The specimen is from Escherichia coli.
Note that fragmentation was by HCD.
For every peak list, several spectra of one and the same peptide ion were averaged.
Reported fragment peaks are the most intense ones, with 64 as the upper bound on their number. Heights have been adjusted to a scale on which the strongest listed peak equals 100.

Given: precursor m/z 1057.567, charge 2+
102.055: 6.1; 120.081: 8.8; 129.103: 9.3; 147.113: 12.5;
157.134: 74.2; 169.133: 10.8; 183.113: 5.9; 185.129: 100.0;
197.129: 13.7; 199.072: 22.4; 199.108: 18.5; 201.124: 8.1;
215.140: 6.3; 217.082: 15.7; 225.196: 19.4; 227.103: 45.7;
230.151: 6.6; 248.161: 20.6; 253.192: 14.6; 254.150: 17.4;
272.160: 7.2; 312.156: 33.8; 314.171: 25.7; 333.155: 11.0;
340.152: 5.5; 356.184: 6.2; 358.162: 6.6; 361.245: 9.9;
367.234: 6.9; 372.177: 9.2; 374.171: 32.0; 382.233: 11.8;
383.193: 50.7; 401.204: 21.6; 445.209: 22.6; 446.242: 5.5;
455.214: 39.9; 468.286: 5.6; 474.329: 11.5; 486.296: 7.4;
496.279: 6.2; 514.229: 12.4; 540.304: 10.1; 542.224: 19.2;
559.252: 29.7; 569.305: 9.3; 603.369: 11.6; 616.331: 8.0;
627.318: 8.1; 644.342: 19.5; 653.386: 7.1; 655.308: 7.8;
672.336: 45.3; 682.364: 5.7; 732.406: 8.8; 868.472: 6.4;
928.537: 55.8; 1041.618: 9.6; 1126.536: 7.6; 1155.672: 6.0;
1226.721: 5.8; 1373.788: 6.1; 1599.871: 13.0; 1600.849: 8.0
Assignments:
m/z 147.113: y1
m/z 248.161: y2
m/z 361.245: y3
m/z 474.329: y4
m/z 603.369: y5
m/z 928.537: y8
m/z 1041.618: y9
m/z 1600.849: y14
m/z 185.129: b2
m/z 314.171: b3
m/z 401.204: b4
m/z 129.103: y1-H2O
m/z 230.151: y2-H2O
m/z 383.193: b4-H2O
m/z 496.279: b5-H2O
m/z 157.134: a2
m/z 169.133: internal PV-CO
m/z 183.113: internal SL-H2O
m/z 197.129: internal PV
m/z 199.072: internal ES-H2O
m/z 199.108: internal PE-CO
m/z 201.124: internal SL
m/z 215.140: internal IT
m/z 217.082: internal ES
m/z 227.103: internal PE
m/z 340.152: internal VEE-H2O
m/z 358.162: internal VEE
m/z 372.177: internal EEL
m/z 374.171: internal PEF
m/z 445.209: internal PEFA
m/z 455.214: internal PVEE
m/z 102.055: E immonium
m/z 120.081: F immonium
Possible sequences:
#1 ALESLPEFAN[+0.9840]LPVEELITK, 0.99
Molecular formula: C97H156N20O32
Calculated monoisotopic mass: 2113.1195 Da
Species: Escherichia coli
Stretches of unproven order: A1-L2, P6-N10, P12-E14